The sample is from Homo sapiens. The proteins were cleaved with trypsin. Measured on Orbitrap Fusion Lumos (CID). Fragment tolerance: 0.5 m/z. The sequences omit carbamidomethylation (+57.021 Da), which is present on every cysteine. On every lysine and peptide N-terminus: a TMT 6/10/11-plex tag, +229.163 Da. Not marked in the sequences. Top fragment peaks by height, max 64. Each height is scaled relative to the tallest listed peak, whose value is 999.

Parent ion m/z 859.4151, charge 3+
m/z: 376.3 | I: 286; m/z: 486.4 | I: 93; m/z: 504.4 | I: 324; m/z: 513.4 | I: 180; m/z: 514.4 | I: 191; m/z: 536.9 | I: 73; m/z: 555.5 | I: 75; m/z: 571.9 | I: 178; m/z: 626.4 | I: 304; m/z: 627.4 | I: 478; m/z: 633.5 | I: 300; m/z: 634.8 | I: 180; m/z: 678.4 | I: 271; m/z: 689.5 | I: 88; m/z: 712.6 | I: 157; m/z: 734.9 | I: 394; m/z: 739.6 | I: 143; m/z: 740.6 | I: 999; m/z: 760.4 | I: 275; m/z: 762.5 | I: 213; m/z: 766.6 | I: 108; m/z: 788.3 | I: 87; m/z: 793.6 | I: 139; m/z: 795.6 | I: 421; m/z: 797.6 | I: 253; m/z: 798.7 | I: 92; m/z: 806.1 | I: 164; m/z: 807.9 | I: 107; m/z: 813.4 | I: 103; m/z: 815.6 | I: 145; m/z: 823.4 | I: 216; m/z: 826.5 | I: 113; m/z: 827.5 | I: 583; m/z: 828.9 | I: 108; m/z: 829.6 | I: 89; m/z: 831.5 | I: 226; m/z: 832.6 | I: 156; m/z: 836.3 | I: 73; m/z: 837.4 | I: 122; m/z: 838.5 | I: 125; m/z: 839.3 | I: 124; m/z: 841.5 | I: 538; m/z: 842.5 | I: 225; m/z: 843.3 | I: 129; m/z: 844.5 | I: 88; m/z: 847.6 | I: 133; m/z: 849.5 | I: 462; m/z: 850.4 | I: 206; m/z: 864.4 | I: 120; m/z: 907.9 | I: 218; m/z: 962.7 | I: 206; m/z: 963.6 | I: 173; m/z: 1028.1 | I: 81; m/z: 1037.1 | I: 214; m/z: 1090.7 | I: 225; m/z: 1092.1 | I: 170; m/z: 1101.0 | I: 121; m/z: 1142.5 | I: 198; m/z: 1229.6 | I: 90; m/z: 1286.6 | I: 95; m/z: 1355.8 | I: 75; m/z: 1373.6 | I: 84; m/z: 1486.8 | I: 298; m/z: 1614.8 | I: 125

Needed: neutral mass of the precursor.
In daltons, 2575.223, from (m/z − 1.00728) × 3.

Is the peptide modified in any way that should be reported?
Yes, the peptide bears oxidation on M2 and oxidation on M4.

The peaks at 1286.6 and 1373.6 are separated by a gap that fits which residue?
Subtraction gives 87.0, which matches the residue mass of serine (S) (87.0).

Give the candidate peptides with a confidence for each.
EM[Oxidation]LM[Oxidation]CDTSGSIQLSEEQK [very high, 99%]

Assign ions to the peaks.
{"376.3": "y1", "486.4": "y2-H2O", "504.4": "y2", "536.9": "y7-H2O 2+", "571.9": "b7 2+", "633.5": "y3", "634.8": "b9-H2O 2+", "678.4": "b10-H2O 2+", "734.9": "b11-H2O 2+", "762.5": "y4", "766.6": "b4", "807.9": "b12 2+", "831.5": "y5-H2O", "832.6": "y5-H2O isotope", "849.5": "y5", "850.4": "y5 isotope", "864.4": "b13 2+", "907.9": "b14 2+", "962.7": "y6", "1037.1": "b16 2+", "1090.7": "y7", "1092.1": "b17-H2O 2+", "1142.5": "b7", "1229.6": "b8", "1286.6": "b9", "1355.8": "b10-H2O", "1373.6": "b10", "1486.8": "b11", "1614.8": "b12"}